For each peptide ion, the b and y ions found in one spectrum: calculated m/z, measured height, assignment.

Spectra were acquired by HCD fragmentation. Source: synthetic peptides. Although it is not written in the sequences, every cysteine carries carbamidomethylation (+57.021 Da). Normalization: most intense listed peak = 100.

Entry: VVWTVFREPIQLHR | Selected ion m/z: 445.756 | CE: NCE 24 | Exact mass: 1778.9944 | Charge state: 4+
| mz | Abundance | Ion |
| --- | --- | --- |
| 156.593 | 1 | y2 2+ |
| 175.119 | 5 | y1 |
| 199.144 | 23 | b2 |
| 213.135 | 1 | y3 2+ |
| 277.164 | 3 | y4 2+ |
| 312.178 | 5 | y2 |
| 382.232 | 4 | y6 2+ |
| 385.223 | 1 | b3 |
| 399.228 | 1 | y9 3+ |
| 425.262 | 11 | y3 |
| 432.251 | 2 | y10 3+ |
| 465.933 | 6 | y11 3+ |
| 486.271 | 1 | b4 |
| 509.279 | 1 | b8 2+ |
| 524.804 | 5 | y8 2+ |
| 527.960 | 31 | y12 3+ |
| 553.320 | 21 | y4 |
| 560.983 | 2 | y13 3+ |
| 598.338 | 39 | y9 2+ |
| 647.873 | 83 | y10 2+ |
| 666.405 | 2 | y5 |
| 698.396 | 100 | y11 2+ |
| 763.457 | 3 | y6 |
| 791.436 | 6 | y12 2+ |
$$$$

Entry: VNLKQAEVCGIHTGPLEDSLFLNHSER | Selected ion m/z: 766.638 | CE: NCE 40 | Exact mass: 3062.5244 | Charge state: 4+
| mz | Abundance | Ion |
| --- | --- | --- |
| 175.119 | 99 | y1 |
| 214.119 | 100 | b2 |
| 264.630 | 15 | y4 2+ |
| 304.162 | 14 | y2 |
| 321.651 | 14 | y5 2+ |
| 327.203 | 23 | b3 |
| 378.193 | 11 | y6 2+ |
| 391.194 | 38 | y3 |
| 451.728 | 11 | y7 2+ |
| 528.253 | 45 | y4 |
| 550.282 | 8 | b10 2+ |
| 583.356 | 10 | b5 |
| 642.295 | 79 | y5 |
| 675.353 | 8 | b12 2+ |
| 754.388 | 12 | b14 2+ |
| 755.379 | 58 | y6 |
| 807.400 | 12 | y14 2+ |
| 902.448 | 73 | y7 |
| 926.453 | 10 | y16 2+ |
| 1015.532 | 16 | y8 |
| 1102.564 | 23 | y9 |
| 1217.591 | 14 | y10 |
| 1346.634 | 9 | y11 |
| 1613.792 | 11 | y14 |
$$$$

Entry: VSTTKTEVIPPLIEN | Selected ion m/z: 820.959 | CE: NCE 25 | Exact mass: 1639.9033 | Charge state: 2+
| mz | Abundance | Ion |
| --- | --- | --- |
| 133.061 | 1 | y1 |
| 187.108 | 1 | b2 |
| 262.103 | 6 | y2 |
| 375.187 | 4 | y3 |
| 389.203 | 1 | b4 |
| 480.274 | 1 | b9 2+ |
| 488.271 | 1 | y4 |
| 517.298 | 1 | b5 |
| 528.800 | 4 | b10 2+ |
| 577.327 | 3 | b11 2+ |
| 585.324 | 3 | y5 |
| 618.346 | 1 | b6 |
| 633.869 | 6 | b12 2+ |
| 682.377 | 100 | y6 |
| 690.411 | 3 | b13 2+ |
| 747.388 | 2 | b7 |
| 754.932 | 1 | b14 2+ |
| 795.461 | 3 | y7 |
| 846.457 | 8 | b8 |
| 894.529 | 1 | y8 |
| 959.541 | 68 | b9 |
| 1056.594 | 2 | b10 |
| 1124.620 | 1 | y10 |
| 1153.646 | 1 | b11 |
| 1252.715 | 1 | y11 |
| 1266.730 | 6 | b12 |
| 1353.762 | 1 | y12 |
| 1379.814 | 5 | b13 |
| 1508.857 | 1 | b14 |
$$$$

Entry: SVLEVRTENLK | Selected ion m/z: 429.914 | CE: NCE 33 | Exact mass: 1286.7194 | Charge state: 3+
| mz | Abundance | Ion |
| --- | --- | --- |
| 147.113 | 53 | y1 |
| 187.108 | 29 | b2 |
| 260.197 | 16 | y2 |
| 300.192 | 2 | b3 |
| 374.240 | 5 | y3 |
| 430.253 | 32 | y7 2+ |
| 494.775 | 22 | y8 2+ |
| 551.317 | 100 | y9 2+ |
| 600.851 | 5 | y10 2+ |
| 604.330 | 4 | y5 |
| 760.431 | 6 | y6 |
| 859.500 | 10 | y7 |
| 988.542 | 13 | y8 |
$$$$

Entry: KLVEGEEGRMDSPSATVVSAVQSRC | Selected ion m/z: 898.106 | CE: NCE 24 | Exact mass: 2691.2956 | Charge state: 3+
| mz | Abundance | Ion |
| --- | --- | --- |
| 179.048 | 31 | y1 |
| 341.255 | 12 | b3 |
| 422.182 | 15 | y3 |
| 470.297 | 12 | b4 |
| 550.240 | 25 | y4 |
| 622.801 | 39 | b11 2+ |
| 649.309 | 22 | y5 |
| 720.346 | 37 | y6 |
| 758.359 | 13 | b14 2+ |
| 793.878 | 16 | b15 2+ |
| 807.378 | 90 | y7 |
| 844.401 | 61 | b16 2+ |
| 893.936 | 100 | b17 2+ |
| 906.446 | 94 | y8 |
| 943.470 | 79 | b18 2+ |
| 954.457 | 26 | y18 2+ |
| 986.986 | 26 | b19 2+ |
| 1005.515 | 16 | y9 |
| 1022.504 | 27 | b20 2+ |
| 1072.039 | 25 | b21 2+ |
| 1106.562 | 17 | y10 |
| 1112.010 | 38 | y21 2+ |
| 1176.531 | 39 | y22 2+ |
| 1226.066 | 52 | y23 2+ |
| 1282.608 | 37 | y24 2+ |
| 1448.716 | 24 | y14 |
$$$$

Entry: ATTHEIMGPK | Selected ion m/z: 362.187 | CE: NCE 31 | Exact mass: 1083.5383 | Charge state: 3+
| mz | Abundance | Ion |
| --- | --- | --- |
| 147.113 | 14 | y1 |
| 173.092 | 12 | b2 |
| 244.166 | 43 | y2 |
| 301.187 | 68 | y3 |
| 406.210 | 100 | y7 2+ |
| 411.199 | 6 | b4 |
| 432.228 | 44 | y4 |
| 456.734 | 24 | y8 2+ |
| 507.258 | 6 | y9 2+ |
| 540.241 | 10 | b5 |
| 545.312 | 30 | y5 |
| 653.325 | 3 | b6 |
| 674.354 | 78 | y6 |
| 811.413 | 27 | y7 |
| 912.461 | 1 | y8 |
$$$$

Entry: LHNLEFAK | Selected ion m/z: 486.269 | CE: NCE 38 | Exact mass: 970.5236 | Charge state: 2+
| mz | Abundance | Ion |
| --- | --- | --- |
| 147.113 | 87 | y1 |
| 218.150 | 39 | y2 |
| 251.150 | 100 | b2 |
| 365.193 | 19 | b3 |
| 365.218 | 21 | y3 |
| 429.727 | 57 | y7 2+ |
| 478.277 | 9 | b4 |
| 607.345 | 24 | y5 |
| 721.388 | 38 | y6 |
| 754.388 | 10 | b6 |
| 858.447 | 8 | y7 |
$$$$

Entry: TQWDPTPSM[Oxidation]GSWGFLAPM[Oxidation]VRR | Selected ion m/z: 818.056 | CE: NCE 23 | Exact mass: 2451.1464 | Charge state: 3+
| mz | Abundance | Ion |
| --- | --- | --- |
| 175.119 | 1 | y1 |
| 230.114 | 45 | b2 |
| 337.692 | 1 | y5 2+ |
| 416.193 | 6 | b3 |
| 531.220 | 11 | b4 |
| 696.864 | 1 | y12 2+ |
| 729.320 | 2 | b6 |
| 770.382 | 1 | y13 2+ |
| 813.898 | 1 | y14 2+ |
| 862.424 | 16 | y15 2+ |
| 912.948 | 5 | y16 2+ |
| 961.474 | 100 | y17 2+ |
| 1018.988 | 32 | y18 2+ |
| 1112.027 | 69 | y19 2+ |
$$$$

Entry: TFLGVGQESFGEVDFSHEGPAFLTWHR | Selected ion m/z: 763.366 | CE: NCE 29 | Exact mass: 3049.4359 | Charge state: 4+
| mz | Abundance | Ion |
| --- | --- | --- |
| 175.119 | 16 | y1 |
| 249.123 | 100 | b2 |
| 312.178 | 19 | y2 |
| 362.207 | 21 | b3 |
| 405.209 | 8 | y10 3+ |
| 419.229 | 22 | b4 |
| 498.257 | 25 | y3 |
| 518.297 | 14 | b5 |
| 542.788 | 6 | y9 2+ |
| 599.305 | 49 | y4 |
| 600.294 | 16 | y15 3+ |
| 675.839 | 16 | y11 2+ |
| 711.338 | 11 | y18 3+ |
| 712.389 | 23 | y5 |
| 719.355 | 17 | y12 2+ |
| 792.889 | 25 | y13 2+ |
| 850.402 | 45 | y14 2+ |
| 859.457 | 13 | y6 |
| 897.086 | 7 | y24 3+ |
| 899.937 | 36 | y15 2+ |
| 930.494 | 6 | y7 |
| 934.781 | 14 | y25 3+ |
| 964.458 | 18 | y16 2+ |
| 992.969 | 99 | y17 2+ |
| 1027.547 | 19 | y8 |
| 1066.503 | 56 | y18 2+ |
| 1066.520 | 56 | b10 |
| 1084.569 | 35 | y9 |
| 1110.019 | 54 | y19 2+ |
| 1174.540 | 53 | y20 2+ |
| 1213.611 | 20 | y10 |
| 1267.080 | 20 | y22 2+ |
| 1437.702 | 8 | y12 |
$$$$

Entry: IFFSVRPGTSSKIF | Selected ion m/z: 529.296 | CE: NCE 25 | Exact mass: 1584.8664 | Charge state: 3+
| mz | Abundance | Ion |
| --- | --- | --- |
| 166.086 | 7 | y1 |
| 261.160 | 20 | b2 |
| 279.170 | 7 | y2 |
| 581.329 | 10 | y5 |
| 589.830 | 18 | y11 2+ |
| 654.359 | 11 | b12 2+ |
| 663.364 | 100 | y12 2+ |
| 710.901 | 6 | b13 2+ |
| 736.898 | 30 | y13 2+ |
| 847.482 | 8 | b7 |
$$$$

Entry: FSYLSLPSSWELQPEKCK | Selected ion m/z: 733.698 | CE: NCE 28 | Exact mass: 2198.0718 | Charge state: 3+
| mz | Abundance | Ion |
| --- | --- | --- |
| 147.113 | 11 | y1 |
| 235.108 | 18 | b2 |
| 307.143 | 3 | y2 |
| 398.171 | 17 | b3 |
| 511.255 | 4 | b4 |
| 661.334 | 30 | y5 |
| 696.335 | 11 | y11 2+ |
| 711.371 | 5 | b6 |
| 744.861 | 100 | y12 2+ |
| 789.392 | 8 | y6 |
| 801.403 | 22 | y13 2+ |
| 844.919 | 81 | y14 2+ |
| 901.461 | 45 | y15 2+ |
| 902.476 | 30 | y7 |
| 982.993 | 27 | y16 2+ |
| 1026.509 | 13 | y17 2+ |
| 1488.715 | 7 | y12 |
$$$$

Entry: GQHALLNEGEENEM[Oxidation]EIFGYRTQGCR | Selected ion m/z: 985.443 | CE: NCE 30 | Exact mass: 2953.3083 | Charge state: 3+
| mz | Abundance | Ion |
| --- | --- | --- |
| 175.119 | 16 | y1 |
| 186.087 | 8 | b2 |
| 323.146 | 79 | b3 |
| 394.183 | 100 | b4 |
| 507.267 | 74 | b5 |
| 620.352 | 38 | b6 |
| 629.311 | 12 | y10 2+ |
| 734.394 | 12 | b7 |
| 863.437 | 11 | b8 |
| 888.893 | 9 | y14 2+ |
| 953.415 | 22 | y15 2+ |
| 1046.447 | 41 | y17 2+ |
| 1110.968 | 23 | y18 2+ |
| 1167.989 | 60 | y19 2+ |
| 1224.531 | 60 | y20 2+ |
| 1281.073 | 54 | y21 2+ |
| 1282.080 | 44 | b22 2+ |
| 1316.592 | 47 | y22 2+ |
| 1385.121 | 7 | y23 2+ |
$$$$

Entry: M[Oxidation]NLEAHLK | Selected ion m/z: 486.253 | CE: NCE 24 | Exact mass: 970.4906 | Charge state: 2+
| mz | Abundance | Ion |
| --- | --- | --- |
| 147.113 | 28 | y1 |
| 260.197 | 29 | y2 |
| 262.086 | 84 | b2 |
| 355.713 | 3 | y6 2+ |
| 356.658 | 5 | b6 2+ |
| 375.170 | 47 | b3 |
| 397.256 | 21 | y3 |
| 412.735 | 2 | y7 2+ |
| 413.200 | 4 | b7 2+ |
| 468.293 | 50 | y4 |
| 504.212 | 12 | b4 |
| 575.249 | 6 | b5 |
| 597.336 | 100 | y5 |
| 710.420 | 93 | y6 |
| 712.308 | 18 | b6 |
| 824.462 | 35 | y7 |
| 825.392 | 18 | b7 |
$$$$

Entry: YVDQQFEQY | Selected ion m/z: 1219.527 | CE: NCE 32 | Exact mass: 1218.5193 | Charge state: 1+
| mz | Abundance | Ion |
| --- | --- | --- |
| 182.081 | 14 | y1 |
| 263.139 | 100 | b2 |
| 310.140 | 17 | y2 |
| 378.166 | 72 | b3 |
| 506.225 | 64 | b4 |
| 586.251 | 5 | y4 |
| 634.283 | 55 | b5 |
| 781.352 | 18 | b6 |
| 910.394 | 7 | b7 |
$$$$